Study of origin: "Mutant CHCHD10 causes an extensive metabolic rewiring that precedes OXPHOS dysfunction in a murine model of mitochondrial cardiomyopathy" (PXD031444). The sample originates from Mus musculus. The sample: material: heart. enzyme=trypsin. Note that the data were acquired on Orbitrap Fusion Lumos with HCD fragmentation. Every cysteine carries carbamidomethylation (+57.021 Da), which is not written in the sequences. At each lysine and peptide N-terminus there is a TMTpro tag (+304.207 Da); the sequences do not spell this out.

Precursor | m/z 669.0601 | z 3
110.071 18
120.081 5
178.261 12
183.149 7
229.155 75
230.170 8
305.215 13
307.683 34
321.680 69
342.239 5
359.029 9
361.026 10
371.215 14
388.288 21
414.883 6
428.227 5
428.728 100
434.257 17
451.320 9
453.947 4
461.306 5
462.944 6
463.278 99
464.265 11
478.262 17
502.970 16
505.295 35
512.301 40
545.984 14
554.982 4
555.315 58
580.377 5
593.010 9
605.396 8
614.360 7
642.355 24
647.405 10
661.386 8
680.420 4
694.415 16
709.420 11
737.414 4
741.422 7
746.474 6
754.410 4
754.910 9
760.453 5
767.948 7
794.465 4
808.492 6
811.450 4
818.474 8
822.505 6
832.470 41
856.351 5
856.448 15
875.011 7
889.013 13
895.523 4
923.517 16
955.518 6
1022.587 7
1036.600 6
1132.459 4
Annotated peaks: 110.071 (immonium H); 120.081 (immonium F); 229.155 (y2); 305.215 (cleaved tag); 321.680 (b3++); 342.239 (y3); 371.215 (b4++); 428.728 (b5++); 434.257 (b1); 478.262 (b6++); 505.295 (b2); 580.377 (int KF); 614.360 (a3); 642.355 (b3); 647.405 (int DVK); 694.415 (b7++); 709.420 (int KFQ[+0.9840]); 741.422 (b4); 746.474 (int VDVK); 767.948 (b8++); 808.492 (int VKFQ[+0.9840]); 822.505 (int KFQ[+0.9840]L); 832.470 (b9++); 856.448 (b5); 889.013 (b10++); 955.518 (b6)
Best hit: EAHVDVKFQ[+0.9840]LPI [0.99]
Modified residues: deamidation on Q9; Calculated mass: 2004.1541 Da; Cleavages seen: 10 of 11; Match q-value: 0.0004; From protein: Succinate--CoA ligase [ADP-forming] subunit beta, mitochondrial (Sucla2, Q9Z2I9); Position in protein: 452-463; Order not shown by the fragments: P11-I12